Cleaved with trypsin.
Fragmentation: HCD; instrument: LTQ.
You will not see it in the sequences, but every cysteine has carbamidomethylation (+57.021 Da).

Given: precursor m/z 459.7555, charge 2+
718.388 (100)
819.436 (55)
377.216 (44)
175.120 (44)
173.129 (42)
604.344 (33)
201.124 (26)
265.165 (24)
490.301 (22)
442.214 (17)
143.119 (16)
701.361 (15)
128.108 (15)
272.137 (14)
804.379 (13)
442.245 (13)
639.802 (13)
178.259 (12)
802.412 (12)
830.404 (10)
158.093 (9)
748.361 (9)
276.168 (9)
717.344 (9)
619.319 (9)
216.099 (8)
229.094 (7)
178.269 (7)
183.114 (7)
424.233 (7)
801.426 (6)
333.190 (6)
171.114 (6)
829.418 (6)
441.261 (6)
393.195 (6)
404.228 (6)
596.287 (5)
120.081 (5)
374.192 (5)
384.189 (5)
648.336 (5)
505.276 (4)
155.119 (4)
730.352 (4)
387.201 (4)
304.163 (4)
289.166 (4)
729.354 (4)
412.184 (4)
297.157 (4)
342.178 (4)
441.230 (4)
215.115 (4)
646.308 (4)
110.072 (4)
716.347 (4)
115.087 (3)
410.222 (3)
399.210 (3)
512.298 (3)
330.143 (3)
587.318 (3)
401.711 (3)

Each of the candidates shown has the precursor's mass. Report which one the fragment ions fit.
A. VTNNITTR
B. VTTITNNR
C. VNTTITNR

VTNNITTR, option A. Compare the matched b and y ions: 9 for A, 6 for B and 5 for C.

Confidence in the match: confident
Labelled peaks: 718.388 -> y6, 819.436 -> y7, 377.216 -> y3, 175.120 -> y1, 173.129 -> a2, 604.344 -> y5, 201.124 -> b2, 490.301 -> y4, 701.361 -> y6-NH3, 802.412 -> y7-NH3, 158.093 -> y1-NH3, 276.168 -> y2, 216.099 -> int(TN), 229.094 -> int(NN), 183.114 -> b2-H2O, 801.426 -> y7-H2O, 412.184 -> b4-NH3, 297.157 -> b3-H2O, 342.178 -> int(NNI), 410.222 -> y7 2+, 330.143 -> int(TNN), 587.318 -> y5-NH3, 401.711 -> y7-NH3 2+